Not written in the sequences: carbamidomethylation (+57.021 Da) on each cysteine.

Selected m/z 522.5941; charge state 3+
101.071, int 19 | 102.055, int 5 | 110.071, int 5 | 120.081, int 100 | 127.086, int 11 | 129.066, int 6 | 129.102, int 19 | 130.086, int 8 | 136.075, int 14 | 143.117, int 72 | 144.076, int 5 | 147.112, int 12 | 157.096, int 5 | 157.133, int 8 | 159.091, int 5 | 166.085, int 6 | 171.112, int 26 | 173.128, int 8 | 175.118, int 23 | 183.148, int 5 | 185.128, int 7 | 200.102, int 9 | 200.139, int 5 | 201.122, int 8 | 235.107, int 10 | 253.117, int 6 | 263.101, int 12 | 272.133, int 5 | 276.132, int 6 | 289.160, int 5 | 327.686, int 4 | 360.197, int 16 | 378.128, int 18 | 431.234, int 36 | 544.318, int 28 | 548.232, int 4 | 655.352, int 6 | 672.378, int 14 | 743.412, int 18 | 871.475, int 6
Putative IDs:
  AVFDDFQAQLAANR (0.99)
PTMs: none | Elemental formula: C69H104N20O22 | Calculated mass: 1564.7634 Da | Matched intensity: 77% | Bonds covered: 10 of 13
Fragment ions:
101.071, int 19 immonium Q | 102.055, int 5 unassigned | 110.071, int 5 unassigned | 120.081, int 100 immonium F | 127.086, int 11 unassigned | 129.066, int 6 unassigned | 129.102, int 19 unassigned | 130.086, int 8 unassigned | 136.075, int 14 unassigned | 143.117, int 72 a2 | 144.076, int 5 unassigned | 147.112, int 12 unassigned | 157.096, int 5 unassigned | 157.133, int 8 internal LA-28 | 159.091, int 5 unassigned | 166.085, int 6 unassigned | 171.112, int 26 b2 | 173.128, int 8 unassigned | 175.118, int 23 y1 | 183.148, int 5 unassigned | 185.128, int 7 internal LA | 200.102, int 9 internal QA | 200.139, int 5 unassigned | 201.122, int 8 unassigned | 235.107, int 10 internal FD-28 | 253.117, int 6 unassigned | 263.101, int 12 internal FD | 272.133, int 5 y2-17 | 276.132, int 6 internal FQ | 289.160, int 5 y2 | 327.686, int 4 unassigned | 360.197, int 16 y3 | 378.128, int 18 internal FDD | 431.234, int 36 y4 | 544.318, int 28 y5 | 548.232, int 4 b5 | 655.352, int 6 y6-17 | 672.378, int 14 y6 | 743.412, int 18 y7 | 871.475, int 6 y8

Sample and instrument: The protease here was trypsin. Instrument = Q Exactive HF; fragmentation = HCD.